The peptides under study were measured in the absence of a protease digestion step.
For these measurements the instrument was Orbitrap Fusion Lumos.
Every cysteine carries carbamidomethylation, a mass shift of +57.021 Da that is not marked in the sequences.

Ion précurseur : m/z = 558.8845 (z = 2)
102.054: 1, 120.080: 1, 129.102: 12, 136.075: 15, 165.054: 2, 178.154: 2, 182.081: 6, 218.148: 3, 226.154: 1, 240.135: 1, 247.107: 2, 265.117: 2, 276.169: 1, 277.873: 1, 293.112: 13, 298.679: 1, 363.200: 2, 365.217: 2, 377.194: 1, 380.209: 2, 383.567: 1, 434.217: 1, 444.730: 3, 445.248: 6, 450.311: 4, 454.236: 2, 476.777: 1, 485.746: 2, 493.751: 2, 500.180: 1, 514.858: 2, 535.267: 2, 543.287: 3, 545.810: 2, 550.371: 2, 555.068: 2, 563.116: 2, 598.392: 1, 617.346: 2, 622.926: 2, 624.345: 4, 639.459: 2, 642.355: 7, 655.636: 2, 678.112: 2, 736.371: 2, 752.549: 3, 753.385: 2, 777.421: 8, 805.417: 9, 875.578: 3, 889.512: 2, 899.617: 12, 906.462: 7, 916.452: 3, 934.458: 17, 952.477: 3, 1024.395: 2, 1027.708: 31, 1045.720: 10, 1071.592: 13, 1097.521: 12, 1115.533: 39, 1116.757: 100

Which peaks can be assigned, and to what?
{"y2": 218.148, "y3": 365.217, "y7": 875.578, "b5": 639.459, "b6": 752.549, "b7": 899.617, "b7 2+": 450.311, "b8": 1027.708, "precursor-NH3 2+": 550.371, "precursor": 1116.757, "immonium F": 120.080}

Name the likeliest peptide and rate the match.
  KLLRKIFKA (prob. 98%)